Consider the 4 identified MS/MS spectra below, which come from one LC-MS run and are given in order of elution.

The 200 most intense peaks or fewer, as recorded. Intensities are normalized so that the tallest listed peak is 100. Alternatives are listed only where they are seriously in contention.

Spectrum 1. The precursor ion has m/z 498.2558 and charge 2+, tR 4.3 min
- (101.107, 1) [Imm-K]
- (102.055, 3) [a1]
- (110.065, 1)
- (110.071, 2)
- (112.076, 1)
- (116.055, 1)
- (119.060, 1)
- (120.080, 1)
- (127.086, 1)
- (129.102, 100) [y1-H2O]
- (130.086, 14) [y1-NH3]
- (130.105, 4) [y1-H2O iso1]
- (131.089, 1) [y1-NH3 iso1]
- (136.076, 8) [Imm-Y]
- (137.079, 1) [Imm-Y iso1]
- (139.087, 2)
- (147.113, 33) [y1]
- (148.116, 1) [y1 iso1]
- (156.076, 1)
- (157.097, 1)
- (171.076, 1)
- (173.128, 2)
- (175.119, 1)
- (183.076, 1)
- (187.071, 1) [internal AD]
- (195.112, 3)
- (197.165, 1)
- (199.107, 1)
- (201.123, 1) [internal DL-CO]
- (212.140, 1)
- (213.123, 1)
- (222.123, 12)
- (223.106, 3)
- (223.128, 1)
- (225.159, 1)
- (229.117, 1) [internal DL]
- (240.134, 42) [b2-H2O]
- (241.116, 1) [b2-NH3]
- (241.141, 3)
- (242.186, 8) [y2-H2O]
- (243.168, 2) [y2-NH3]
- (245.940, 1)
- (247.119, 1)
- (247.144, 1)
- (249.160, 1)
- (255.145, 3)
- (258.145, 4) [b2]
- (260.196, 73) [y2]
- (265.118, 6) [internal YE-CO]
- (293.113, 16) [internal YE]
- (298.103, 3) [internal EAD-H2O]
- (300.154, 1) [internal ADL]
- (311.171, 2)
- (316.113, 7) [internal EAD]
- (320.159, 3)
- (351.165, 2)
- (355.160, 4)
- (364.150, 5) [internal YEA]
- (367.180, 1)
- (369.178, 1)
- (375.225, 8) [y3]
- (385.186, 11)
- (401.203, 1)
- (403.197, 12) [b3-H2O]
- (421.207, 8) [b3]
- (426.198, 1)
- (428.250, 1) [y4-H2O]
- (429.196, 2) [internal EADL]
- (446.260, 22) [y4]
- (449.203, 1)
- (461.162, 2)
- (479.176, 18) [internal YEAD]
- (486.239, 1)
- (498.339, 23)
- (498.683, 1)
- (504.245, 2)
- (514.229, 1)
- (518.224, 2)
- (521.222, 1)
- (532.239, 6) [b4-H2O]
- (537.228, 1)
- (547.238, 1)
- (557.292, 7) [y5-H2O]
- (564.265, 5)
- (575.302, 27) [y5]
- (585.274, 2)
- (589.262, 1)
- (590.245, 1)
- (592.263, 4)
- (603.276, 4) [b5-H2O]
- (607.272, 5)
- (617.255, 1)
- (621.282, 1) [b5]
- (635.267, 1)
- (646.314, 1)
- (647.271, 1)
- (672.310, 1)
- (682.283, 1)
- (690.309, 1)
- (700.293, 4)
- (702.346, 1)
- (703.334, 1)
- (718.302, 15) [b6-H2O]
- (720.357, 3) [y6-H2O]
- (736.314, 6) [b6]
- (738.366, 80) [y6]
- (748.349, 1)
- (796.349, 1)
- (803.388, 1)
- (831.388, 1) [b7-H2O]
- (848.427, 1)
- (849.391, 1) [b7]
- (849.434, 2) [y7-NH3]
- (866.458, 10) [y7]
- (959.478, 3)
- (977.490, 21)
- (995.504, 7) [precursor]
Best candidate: EKYEADLK [99%]
Chemical formula: C44H70N10O16; Calculated mass: 994.4971 Da; Bonds covered: 7 of 7; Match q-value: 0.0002

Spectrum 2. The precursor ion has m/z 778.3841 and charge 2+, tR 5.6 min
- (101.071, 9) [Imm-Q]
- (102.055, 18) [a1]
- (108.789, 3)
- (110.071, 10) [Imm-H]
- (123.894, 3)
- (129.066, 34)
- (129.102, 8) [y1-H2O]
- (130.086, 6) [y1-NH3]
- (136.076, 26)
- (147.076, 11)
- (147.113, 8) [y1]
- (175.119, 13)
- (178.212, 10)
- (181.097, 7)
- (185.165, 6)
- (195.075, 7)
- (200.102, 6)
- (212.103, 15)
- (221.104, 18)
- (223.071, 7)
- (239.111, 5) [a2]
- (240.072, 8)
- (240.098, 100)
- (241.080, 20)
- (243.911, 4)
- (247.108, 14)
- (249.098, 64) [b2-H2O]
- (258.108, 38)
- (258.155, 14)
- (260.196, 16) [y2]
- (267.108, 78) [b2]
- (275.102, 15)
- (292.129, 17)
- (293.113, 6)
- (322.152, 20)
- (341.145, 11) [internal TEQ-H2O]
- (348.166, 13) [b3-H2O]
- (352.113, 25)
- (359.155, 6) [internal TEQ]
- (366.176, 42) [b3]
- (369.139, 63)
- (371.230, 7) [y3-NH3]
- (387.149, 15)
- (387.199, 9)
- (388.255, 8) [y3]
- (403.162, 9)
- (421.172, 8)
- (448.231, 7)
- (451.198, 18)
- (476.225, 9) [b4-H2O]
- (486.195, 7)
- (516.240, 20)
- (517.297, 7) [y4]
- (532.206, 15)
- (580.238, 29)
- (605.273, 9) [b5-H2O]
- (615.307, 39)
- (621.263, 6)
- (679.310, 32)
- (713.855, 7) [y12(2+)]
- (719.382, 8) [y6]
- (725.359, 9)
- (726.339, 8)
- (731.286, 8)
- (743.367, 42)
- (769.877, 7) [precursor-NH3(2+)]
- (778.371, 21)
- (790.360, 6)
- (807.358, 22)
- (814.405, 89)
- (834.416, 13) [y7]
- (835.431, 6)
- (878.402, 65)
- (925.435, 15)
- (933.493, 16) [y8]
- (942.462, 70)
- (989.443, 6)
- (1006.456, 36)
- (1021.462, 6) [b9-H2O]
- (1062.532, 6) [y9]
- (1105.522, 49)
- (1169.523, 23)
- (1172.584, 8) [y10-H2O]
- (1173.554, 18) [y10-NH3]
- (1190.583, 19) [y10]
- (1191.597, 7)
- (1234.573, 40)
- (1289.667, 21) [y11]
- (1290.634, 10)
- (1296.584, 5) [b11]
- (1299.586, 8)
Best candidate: EHVQEVDTTEQLK [99%]
Chemical formula: C65H106N18O26; Calculated mass: 1554.7526 Da; Bonds covered: 11 of 12; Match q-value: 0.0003
Apparently also in the isolation window: EQEYQAQVEEM(+15.99)R/2 at m/z 778.34, with y1 at 175.119; b2 at 258.108; y2 at 322.152; b3 at 387.149; y3 at 451.198; y4 at 580.238; y5 at 679.310; y7 at 878.402; y8 at 1006.456; y9 at 1169.523

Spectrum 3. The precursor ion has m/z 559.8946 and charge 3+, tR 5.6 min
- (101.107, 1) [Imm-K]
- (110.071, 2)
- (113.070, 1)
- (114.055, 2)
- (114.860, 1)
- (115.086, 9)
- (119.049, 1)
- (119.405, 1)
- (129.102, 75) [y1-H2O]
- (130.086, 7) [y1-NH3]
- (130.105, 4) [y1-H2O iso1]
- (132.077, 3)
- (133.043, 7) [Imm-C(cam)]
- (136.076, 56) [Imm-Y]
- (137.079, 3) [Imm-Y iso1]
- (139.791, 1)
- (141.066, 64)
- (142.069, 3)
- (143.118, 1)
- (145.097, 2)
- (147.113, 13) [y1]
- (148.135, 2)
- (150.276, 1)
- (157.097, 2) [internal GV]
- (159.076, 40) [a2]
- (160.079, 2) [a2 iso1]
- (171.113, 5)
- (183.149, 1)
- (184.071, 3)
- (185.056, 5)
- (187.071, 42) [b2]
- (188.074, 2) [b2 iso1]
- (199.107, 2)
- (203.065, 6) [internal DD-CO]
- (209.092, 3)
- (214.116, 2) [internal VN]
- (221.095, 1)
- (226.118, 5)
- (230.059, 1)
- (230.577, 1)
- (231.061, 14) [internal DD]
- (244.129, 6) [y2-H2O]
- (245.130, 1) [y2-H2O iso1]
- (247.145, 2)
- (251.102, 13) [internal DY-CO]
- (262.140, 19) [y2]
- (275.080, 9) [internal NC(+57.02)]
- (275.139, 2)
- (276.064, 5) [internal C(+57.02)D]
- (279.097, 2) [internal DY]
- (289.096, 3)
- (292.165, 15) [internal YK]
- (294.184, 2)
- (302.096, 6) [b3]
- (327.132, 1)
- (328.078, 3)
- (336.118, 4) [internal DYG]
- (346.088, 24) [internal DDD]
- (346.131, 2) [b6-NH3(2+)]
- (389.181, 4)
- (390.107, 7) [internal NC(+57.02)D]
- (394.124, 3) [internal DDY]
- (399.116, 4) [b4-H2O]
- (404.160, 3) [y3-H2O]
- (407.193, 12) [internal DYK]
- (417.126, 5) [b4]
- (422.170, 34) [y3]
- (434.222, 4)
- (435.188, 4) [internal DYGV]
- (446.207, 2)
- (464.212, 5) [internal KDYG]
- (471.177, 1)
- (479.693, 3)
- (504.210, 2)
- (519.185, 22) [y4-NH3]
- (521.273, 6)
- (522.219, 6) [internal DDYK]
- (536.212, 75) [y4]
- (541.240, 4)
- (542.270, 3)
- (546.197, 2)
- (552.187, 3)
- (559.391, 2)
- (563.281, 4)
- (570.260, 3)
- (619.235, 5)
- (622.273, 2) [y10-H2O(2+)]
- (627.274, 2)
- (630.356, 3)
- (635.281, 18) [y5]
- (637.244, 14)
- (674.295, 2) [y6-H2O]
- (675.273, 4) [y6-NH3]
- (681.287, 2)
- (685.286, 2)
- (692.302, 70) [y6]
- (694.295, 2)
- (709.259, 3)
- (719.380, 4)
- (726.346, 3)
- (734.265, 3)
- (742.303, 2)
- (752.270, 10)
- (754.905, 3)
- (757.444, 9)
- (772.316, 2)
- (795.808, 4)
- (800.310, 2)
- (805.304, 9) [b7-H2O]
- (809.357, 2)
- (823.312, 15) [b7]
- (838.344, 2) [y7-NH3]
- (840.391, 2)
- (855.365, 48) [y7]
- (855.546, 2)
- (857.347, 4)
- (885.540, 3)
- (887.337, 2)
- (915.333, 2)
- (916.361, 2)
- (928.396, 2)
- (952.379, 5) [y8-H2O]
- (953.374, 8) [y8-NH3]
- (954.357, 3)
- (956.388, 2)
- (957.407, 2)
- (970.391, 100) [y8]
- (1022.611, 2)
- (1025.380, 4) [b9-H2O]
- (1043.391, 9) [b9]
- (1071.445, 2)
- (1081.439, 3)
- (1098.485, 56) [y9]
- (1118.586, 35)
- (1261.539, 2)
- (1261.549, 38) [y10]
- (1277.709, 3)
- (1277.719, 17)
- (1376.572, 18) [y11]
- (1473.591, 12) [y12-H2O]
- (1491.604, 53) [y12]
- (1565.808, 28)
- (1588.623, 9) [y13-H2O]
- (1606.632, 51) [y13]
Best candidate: ADDDYKDYGVNC(+57.02)DK [99%]
Chemical formula: C69H100N18O29S; Calculated mass: 1676.6624 Da; Bonds covered: 13 of 13; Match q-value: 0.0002

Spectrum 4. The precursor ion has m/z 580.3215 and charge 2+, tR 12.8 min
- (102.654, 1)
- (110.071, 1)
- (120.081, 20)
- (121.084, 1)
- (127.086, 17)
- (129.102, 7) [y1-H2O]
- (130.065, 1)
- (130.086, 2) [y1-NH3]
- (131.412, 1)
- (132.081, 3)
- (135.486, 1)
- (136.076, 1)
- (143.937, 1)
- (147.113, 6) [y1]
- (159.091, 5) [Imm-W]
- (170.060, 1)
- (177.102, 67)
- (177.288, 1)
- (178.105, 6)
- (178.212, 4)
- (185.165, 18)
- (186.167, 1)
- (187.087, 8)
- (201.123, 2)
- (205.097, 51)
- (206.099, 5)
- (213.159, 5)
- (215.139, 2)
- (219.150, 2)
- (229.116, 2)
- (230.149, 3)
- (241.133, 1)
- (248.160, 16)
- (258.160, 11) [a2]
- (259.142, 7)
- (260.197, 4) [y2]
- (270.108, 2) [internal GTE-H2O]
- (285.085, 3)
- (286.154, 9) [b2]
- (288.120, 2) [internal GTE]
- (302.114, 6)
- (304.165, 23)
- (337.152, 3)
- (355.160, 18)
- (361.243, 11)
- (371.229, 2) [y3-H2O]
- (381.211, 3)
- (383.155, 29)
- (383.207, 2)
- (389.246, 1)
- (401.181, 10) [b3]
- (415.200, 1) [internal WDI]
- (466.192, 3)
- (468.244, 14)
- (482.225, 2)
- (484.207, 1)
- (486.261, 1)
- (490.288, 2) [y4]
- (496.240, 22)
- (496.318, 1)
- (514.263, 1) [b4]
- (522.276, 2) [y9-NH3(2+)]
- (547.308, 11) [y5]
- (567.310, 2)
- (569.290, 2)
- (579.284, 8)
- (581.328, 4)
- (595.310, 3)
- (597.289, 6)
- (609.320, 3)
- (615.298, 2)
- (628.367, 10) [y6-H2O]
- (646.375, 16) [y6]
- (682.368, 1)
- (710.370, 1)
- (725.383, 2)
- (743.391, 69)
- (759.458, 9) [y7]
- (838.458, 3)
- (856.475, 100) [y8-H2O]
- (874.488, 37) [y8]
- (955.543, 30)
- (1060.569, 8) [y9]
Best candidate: VWDIVGTELK [99%]
Chemical formula: C54H86N12O16; Calculated mass: 1158.6285 Da; Bonds covered: 8 of 9; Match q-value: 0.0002

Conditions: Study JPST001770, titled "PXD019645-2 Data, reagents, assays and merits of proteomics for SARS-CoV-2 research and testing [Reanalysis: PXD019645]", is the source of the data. Enzyme used for proteolysis: trypsin. Instrument | Orbitrap Fusion Lumos.